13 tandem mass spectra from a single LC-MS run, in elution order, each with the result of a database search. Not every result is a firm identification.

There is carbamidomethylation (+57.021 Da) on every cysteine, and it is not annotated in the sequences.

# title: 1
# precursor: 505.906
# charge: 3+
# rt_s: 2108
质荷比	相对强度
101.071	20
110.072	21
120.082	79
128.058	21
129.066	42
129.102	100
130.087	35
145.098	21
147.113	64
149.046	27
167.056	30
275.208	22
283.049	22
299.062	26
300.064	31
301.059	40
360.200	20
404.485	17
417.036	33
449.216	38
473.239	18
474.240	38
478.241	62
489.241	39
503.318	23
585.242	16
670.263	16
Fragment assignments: nothing assigned
Top candidate: unknown

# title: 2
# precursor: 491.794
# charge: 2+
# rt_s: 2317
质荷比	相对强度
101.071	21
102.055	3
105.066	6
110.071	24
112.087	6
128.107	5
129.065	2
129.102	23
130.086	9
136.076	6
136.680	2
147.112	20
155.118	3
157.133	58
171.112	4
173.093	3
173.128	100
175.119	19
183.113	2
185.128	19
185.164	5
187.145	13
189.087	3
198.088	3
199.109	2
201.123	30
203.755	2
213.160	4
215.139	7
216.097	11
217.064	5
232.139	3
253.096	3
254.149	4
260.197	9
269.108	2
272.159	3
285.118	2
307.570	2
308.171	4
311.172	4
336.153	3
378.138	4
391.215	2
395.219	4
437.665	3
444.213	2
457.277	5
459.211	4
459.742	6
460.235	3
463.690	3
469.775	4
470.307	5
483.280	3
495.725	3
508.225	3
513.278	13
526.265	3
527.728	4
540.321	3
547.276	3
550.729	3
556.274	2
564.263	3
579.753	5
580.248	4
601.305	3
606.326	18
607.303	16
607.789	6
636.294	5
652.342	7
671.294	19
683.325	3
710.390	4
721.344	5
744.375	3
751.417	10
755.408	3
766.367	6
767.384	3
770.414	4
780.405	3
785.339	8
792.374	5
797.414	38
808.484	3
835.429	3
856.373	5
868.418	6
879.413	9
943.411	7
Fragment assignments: 175.119 y1 | 187.145 a2 | 513.278 y5 | 751.417 y7-17 | 215.139 b2 | 112.087 imm. R-17 | 470.307 b4 | 483.280 precursor-17^2+ | 232.139 y2
Top candidate: TLVRPPSGR (confidence 0.50)

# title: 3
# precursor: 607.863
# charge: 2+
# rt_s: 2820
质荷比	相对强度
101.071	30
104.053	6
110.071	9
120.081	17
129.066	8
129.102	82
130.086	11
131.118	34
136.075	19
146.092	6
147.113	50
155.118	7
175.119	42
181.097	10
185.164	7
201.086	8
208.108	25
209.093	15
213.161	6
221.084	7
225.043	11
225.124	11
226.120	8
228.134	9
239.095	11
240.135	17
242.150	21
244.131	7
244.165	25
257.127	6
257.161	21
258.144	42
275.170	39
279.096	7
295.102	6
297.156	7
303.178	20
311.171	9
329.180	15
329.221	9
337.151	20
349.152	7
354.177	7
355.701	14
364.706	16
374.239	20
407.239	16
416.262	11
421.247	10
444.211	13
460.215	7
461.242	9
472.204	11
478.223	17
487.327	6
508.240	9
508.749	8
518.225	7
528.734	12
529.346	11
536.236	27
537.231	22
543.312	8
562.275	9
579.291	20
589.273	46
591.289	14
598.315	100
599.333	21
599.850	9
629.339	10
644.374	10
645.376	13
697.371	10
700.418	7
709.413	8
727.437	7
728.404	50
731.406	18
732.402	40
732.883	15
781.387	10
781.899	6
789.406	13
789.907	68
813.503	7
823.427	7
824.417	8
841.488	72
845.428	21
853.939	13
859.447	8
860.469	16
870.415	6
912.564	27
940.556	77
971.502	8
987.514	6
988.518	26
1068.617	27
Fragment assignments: 129.102 y1-18 | 940.556 b10 | 841.488 b9 | 728.404 b8 | 147.113 y1 | 258.144 y2-17 | 275.170 y2 | 101.071 imm. Q | 1068.617 b11 | 912.564 a10 | 257.161 y2-18 | 374.239 y3 | 364.706 b8^2+ | 355.701 b8-18^2+ | 130.086 y1-17 | 421.247 b9^2+ | 629.339 b7 | 244.131 internal GSV | 487.327 y4
Top candidate: GRGSVATVLVQK (confidence 0.75)
Likely also present: QPQQSDLIQR, charge 2, m/z 606.82; its peaks: 175.119 y1 | 226.120 b2 | 303.178 y2 | 354.177 b3 | 416.262 y3 | 529.346 y4 | 644.374 y5 | 731.406 y6 | 987.514 y8

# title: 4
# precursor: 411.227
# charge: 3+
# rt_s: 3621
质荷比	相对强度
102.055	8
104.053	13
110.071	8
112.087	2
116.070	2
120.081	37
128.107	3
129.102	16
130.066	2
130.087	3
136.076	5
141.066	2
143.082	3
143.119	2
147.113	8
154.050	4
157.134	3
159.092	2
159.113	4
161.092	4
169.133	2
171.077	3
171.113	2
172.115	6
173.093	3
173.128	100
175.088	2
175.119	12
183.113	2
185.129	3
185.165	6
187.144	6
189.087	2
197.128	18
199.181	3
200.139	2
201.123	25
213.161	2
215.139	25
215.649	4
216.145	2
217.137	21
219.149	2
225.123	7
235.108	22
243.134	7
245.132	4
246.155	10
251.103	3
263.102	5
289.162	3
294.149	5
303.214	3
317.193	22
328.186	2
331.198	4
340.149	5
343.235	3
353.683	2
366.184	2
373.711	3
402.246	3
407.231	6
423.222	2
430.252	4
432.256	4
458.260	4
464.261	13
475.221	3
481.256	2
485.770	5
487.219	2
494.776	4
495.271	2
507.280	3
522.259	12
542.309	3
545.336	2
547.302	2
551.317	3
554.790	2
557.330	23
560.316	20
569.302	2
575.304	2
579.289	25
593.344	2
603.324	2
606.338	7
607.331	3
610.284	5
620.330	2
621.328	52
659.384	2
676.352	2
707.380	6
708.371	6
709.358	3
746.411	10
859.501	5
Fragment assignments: 173.128 a2 | 201.123 b2 | 129.102 y1-18 | 746.411 y7 | 147.113 y1 | 102.055 imm. E | 859.501 y8 | 430.252 y8^2+ | 130.087 y1-17 | 303.214 y2 | 373.711 y7^2+ | 183.113 b2-18 | 112.087 imm. R-17
Top candidate: TVGDLGVSEARK (confidence 0.50)

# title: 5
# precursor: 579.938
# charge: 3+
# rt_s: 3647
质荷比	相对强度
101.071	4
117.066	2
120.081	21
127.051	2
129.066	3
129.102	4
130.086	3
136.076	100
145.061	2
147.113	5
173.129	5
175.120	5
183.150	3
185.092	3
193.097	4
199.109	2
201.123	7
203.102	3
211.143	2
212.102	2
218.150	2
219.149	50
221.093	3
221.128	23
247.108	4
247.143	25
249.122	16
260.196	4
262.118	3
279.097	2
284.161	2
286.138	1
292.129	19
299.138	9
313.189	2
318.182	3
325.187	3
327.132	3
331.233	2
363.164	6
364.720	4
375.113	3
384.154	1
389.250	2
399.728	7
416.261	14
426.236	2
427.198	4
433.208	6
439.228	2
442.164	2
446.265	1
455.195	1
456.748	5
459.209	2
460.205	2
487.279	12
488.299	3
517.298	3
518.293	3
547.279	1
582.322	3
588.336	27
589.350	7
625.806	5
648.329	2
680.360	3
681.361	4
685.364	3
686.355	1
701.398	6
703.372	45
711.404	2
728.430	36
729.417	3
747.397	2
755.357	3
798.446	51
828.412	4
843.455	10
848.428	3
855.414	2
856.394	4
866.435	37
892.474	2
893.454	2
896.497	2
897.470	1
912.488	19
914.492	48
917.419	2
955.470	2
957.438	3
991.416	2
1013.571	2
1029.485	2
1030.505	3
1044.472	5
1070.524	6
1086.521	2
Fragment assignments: 136.076 imm. Y | 147.113 y1 | 625.806 y10^2+ | 129.102 y1-18 | 260.196 y2 | 375.113 b4 | 729.417 y6 | 130.086 y1-17 | 145.061 b2 | 711.404 y6-18 | 892.474 y7 | 117.066 a2 | 127.051 b2-18
Top candidate: GSDDIPTCYPEKDLK (confidence 0.65)
Likely also present: AGYYDTAGALR, charge 2, m/z 579.28; its peaks: 129.066 b2 | 175.120 y1 | 292.129 b3 | 416.261 y4 | 455.195 b4 | 703.372 y7 | 866.435 y8 | 1086.521 y10

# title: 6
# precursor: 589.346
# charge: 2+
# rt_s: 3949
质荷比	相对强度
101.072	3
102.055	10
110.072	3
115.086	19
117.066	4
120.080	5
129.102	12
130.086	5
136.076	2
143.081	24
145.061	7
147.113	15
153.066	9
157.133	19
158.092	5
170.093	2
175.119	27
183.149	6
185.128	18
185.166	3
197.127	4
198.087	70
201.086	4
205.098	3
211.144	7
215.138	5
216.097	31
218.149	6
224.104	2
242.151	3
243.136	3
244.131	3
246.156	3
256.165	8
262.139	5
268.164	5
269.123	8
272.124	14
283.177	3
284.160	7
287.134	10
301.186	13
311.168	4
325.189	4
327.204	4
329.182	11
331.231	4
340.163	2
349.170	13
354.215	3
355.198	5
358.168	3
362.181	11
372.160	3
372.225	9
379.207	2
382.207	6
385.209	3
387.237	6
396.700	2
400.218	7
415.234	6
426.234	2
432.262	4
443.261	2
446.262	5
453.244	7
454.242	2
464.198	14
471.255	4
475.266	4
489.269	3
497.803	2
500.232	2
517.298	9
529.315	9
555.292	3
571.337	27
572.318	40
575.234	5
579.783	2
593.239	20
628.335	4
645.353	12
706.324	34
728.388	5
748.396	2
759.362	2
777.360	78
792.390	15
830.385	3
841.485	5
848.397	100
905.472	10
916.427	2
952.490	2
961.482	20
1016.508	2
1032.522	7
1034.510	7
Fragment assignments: nothing assigned
Top candidate: unknown

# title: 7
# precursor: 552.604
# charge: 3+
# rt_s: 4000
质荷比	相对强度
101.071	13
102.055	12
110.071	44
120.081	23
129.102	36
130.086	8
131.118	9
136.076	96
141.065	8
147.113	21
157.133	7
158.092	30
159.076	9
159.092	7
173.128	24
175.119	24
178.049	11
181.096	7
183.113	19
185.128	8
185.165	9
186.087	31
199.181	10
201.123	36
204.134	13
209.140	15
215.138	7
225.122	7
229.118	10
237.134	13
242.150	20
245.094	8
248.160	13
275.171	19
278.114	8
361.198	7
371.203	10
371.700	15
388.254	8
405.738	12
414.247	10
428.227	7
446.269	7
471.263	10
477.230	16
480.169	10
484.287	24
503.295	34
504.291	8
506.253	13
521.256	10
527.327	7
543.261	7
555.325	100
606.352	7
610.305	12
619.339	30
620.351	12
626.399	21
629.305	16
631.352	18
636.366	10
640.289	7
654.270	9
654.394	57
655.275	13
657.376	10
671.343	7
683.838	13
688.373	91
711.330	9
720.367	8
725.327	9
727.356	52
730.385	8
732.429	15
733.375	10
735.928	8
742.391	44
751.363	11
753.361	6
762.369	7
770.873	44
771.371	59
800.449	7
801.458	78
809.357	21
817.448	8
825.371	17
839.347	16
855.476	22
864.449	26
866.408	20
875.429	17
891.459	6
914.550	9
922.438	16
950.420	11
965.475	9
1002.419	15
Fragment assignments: nothing assigned
Top candidate: not identified
Part of the spectrum fits: NAAKPM[Oxidation]IIIGQGALSR, charge 3, m/z 552.65; its peaks: 175.119 y1 | 186.087 b2 | 446.269 y4 | 503.295 y5 | 629.305 b6 | 631.352 y6 | 688.373 y7 | 742.391 b7 | 801.458 y8 | 855.476 b8

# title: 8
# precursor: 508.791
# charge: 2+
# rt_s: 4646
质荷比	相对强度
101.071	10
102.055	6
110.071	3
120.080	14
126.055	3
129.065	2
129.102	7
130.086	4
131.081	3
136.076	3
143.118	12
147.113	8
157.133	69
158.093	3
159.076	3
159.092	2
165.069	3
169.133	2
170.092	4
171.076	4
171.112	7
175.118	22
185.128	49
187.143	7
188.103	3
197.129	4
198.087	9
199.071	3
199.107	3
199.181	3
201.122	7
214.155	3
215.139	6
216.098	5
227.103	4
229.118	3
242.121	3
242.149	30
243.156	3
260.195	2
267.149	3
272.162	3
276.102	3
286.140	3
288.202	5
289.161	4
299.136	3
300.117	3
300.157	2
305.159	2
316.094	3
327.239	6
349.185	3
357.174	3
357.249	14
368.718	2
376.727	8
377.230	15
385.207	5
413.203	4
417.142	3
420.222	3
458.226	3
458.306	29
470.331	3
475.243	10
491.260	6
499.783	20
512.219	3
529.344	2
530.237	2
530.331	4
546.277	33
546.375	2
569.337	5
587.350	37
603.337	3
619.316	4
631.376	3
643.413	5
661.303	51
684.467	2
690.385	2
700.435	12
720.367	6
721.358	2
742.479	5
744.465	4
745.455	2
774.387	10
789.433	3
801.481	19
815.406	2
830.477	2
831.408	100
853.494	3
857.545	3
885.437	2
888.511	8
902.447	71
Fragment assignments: 587.350 y5 | 458.306 y4 | 175.118 y1 | 499.783 precursor-18^2+ | 801.481 y7 | 700.435 y6 | 101.071 a1 | 198.087 b2-18 | 888.511 y8 | 102.055 imm. E | 216.098 b2 | 288.202 y2 | 569.337 y5-18 | 413.203 b4-17 | 299.136 b3-18 | 188.103 a2 | 199.071 b2-17 | 300.117 b3-17 | 158.093 y1-17 | 300.157 internal LEG
Top candidate: QSTLEGLLR (confidence 0.99)
Formula: C43H77N13O15
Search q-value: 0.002
Likely also present: IAGLDAWNR, charge 2, m/z 508.27; its peaks: 185.128 b2 | 242.149 b3 | 289.161 y2 | 475.243 y3 | 546.277 y4 | 661.303 y5 | 774.387 y6 | 831.408 y7 | 902.447 y8

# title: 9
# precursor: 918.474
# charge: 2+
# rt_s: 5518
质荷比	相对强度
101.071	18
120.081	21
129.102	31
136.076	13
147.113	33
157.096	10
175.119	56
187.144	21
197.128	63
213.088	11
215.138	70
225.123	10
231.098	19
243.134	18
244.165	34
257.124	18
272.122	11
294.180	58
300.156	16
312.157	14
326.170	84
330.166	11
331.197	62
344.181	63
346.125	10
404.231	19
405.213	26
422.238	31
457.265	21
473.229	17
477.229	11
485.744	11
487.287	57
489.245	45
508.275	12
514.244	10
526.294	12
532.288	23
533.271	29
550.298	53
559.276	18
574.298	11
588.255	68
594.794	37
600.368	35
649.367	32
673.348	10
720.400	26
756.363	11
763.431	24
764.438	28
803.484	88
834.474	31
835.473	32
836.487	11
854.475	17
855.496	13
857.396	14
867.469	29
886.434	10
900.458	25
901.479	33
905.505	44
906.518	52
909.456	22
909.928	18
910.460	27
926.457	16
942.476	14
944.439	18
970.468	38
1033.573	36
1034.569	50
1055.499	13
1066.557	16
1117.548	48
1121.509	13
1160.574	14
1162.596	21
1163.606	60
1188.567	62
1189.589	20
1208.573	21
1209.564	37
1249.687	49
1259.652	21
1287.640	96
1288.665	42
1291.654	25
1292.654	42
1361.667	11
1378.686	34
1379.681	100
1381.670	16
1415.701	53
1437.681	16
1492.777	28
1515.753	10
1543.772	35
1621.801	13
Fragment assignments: 1379.681 y13 isotope | 326.170 b3-18 | 215.138 b2 | 197.128 b2-18 | 344.181 b3 | 331.197 y3 | 1163.606 y11 isotope | 487.287 y5 | 1034.569 y10 isotope | 905.505 y9 | 1292.654 y12 isotope | 1033.573 y10 | 600.368 y6 | 1378.686 y13 | 244.165 y2 | 147.113 y1 | 835.473 y8 isotope | 834.474 y8 | 129.102 y1-18 | 764.438 y7 isotope | 405.213 internal AYIG | 1291.654 y12 | 763.431 y7 | 909.456 precursor-17^2+ | 187.144 a2 | 1162.596 y11 | 457.265 b4 | 101.071 imm. Q | 312.157 internal ELS-18 | 1055.499 b10-17 | 136.076 imm. Y | 526.294 b5-18 | 508.275 y10-18^2+ | 330.166 internal ELS | 1361.667 y13-17 | 346.125 internal SEE | 673.348 b6
Top candidate: LTELSEEQAAYIGVSPK with an M+1 precursor (confidence 0.90)
Formula: C81H131N19O29

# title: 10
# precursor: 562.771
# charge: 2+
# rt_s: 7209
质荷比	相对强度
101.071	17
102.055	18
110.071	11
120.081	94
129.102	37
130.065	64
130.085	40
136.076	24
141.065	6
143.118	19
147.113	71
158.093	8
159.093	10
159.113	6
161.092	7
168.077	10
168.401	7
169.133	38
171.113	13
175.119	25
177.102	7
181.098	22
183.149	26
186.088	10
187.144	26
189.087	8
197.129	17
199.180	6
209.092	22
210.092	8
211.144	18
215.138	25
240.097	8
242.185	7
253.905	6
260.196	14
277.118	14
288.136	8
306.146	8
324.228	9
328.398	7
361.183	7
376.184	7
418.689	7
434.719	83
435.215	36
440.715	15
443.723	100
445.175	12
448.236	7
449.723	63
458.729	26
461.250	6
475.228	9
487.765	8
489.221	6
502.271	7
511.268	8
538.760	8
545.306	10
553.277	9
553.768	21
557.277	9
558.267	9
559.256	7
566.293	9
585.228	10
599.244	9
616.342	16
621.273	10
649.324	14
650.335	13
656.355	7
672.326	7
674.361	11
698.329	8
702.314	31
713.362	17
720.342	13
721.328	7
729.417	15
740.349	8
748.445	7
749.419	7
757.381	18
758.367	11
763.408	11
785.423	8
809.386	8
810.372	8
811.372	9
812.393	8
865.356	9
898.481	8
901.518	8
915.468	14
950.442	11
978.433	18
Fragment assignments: nothing assigned
Top candidate: unassigned

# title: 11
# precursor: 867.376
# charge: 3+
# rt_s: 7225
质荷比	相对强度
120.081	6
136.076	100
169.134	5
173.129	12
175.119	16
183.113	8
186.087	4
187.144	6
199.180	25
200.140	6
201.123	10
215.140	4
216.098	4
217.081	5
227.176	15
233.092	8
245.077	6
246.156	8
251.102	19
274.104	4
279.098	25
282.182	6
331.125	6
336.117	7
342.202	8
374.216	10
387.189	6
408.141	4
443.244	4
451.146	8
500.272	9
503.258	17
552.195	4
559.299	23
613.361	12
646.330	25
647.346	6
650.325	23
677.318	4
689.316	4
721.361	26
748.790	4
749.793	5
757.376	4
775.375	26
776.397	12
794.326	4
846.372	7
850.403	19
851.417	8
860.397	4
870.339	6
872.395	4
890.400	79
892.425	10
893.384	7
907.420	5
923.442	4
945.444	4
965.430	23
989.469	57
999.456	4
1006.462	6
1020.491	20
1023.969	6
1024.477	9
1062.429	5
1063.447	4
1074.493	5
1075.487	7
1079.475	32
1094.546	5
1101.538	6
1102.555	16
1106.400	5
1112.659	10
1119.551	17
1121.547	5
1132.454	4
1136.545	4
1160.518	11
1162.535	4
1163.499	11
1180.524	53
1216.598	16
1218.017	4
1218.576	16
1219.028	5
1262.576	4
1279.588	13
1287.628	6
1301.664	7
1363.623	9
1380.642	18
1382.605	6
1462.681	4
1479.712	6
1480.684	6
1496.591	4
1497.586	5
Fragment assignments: nothing assigned
Top candidate: no confident match
Part of the spectrum fits: ILDTGIYDEVVTVTNDEAFEQAR, charge 3, m/z 866.76; its peaks: 175.119 y1 | 227.176 b2 | 246.156 y2 | 342.202 b3 | 374.216 y3 | 500.272 b5 | 503.258 y4 | 650.325 y5 | 721.361 y6 | 850.403 y7 | 965.430 y8 | 1020.491 b9 | 1079.475 y9 | 1119.551 b10 | 1180.524 y10 | 1279.588 y11 | 1380.642 y12 | 1479.712 y13

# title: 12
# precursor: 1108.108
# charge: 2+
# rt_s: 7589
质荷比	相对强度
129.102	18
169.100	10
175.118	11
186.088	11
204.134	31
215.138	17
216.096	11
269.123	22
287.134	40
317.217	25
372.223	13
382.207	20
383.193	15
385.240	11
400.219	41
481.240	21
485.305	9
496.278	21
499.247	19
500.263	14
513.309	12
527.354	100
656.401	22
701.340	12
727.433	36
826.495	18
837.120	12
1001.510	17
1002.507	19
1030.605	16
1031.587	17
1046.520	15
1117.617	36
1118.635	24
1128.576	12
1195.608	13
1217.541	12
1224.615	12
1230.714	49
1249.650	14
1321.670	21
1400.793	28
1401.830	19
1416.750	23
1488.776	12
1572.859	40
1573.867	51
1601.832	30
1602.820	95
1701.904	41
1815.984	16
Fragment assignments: nothing assigned
Top candidate: unknown
Part of the spectrum fits: ANTLLEDGGILSGFVAEPILGK, charge 2, m/z 1107.61; its peaks: 186.088 b2 | 204.134 y2 | 287.134 b3 | 317.217 y3 | 400.219 b4 | 527.354 y5 | 656.401 y6 | 727.433 y7 | 1230.714 y12 | 1572.859 y16 | 1701.904 y17

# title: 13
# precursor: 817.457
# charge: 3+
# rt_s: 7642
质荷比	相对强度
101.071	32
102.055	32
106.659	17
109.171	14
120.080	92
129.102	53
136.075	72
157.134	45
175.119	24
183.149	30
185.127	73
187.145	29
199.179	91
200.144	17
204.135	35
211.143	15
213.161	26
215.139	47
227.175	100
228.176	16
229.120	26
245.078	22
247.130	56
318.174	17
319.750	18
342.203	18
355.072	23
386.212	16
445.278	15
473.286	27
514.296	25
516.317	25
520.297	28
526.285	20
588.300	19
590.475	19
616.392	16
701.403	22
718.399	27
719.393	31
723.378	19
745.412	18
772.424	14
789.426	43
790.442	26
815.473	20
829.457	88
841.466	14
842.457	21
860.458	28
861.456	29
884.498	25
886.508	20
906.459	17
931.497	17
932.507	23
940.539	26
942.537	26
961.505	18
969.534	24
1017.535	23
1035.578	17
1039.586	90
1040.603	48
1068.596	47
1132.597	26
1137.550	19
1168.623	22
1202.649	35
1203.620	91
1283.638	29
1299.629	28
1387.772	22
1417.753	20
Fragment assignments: nothing assigned
Top candidate: not identified

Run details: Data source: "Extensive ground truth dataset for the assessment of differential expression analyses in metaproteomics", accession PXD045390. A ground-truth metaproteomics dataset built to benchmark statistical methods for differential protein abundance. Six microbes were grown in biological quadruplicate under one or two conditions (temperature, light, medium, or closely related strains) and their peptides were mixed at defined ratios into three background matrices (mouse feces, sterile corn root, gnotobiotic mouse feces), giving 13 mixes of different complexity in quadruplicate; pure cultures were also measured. The sample was digested using trypsin. Fragmentation was carried out by HCD, with Orbitrap Exploris 480 as the instrument.